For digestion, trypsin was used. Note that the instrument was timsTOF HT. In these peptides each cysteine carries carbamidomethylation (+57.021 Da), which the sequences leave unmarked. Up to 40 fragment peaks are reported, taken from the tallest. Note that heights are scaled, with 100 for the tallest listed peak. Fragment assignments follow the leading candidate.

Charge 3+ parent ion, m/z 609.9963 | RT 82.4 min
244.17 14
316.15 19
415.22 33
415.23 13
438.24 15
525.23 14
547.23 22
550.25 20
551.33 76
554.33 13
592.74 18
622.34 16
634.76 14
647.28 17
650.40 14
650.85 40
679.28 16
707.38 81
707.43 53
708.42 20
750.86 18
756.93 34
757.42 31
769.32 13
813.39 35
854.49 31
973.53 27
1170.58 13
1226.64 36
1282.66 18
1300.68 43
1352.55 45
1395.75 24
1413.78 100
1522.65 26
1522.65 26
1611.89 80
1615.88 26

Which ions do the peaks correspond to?
y2 = 244.17; b3 = 316.15; b4 = 415.22; y4 = 438.24; y5 = 551.33; y12(2+) = 622.34; y6 = 650.40; y13(2+) = 650.85; y14(2+) = 707.38; y7 = 707.43; y15(2+) = 756.93; y8 = 854.49; y12-NH3 = 1226.64; y13 = 1300.68; y14 = 1413.78; y16 = 1611.89

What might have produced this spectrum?
SEVVIGGANFFGVLGHPK (prob. 99%)

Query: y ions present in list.
y2, y4, y5, y6, y7, y8, y12, y13, y14, y15 and y16.

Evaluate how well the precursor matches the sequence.
Error -0.5 ppm vs. calculated m/z 609.9966.